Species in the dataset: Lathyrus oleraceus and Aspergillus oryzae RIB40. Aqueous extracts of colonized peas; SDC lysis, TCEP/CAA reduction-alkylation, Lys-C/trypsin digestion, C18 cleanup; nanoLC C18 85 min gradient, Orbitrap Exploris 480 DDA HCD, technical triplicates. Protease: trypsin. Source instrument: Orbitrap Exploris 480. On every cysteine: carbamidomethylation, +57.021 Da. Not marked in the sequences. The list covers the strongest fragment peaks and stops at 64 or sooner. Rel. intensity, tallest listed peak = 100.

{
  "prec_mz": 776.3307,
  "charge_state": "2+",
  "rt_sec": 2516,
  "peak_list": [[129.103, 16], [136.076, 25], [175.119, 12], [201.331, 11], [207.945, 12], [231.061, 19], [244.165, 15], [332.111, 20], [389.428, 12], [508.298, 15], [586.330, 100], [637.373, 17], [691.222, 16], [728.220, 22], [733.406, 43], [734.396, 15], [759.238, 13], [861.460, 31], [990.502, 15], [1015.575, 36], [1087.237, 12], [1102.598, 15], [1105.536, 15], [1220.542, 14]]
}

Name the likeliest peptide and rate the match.
DDTDDEQFPNSIR (confidence 99%)

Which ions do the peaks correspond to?
y5+ 586.330 | y6+ 733.406 | y7+ 861.460 | b3+ 332.111 | b2+ 231.061 | y9+ 1105.536 | y8+ 990.502 | y10+ 1220.542 | y1+ 175.119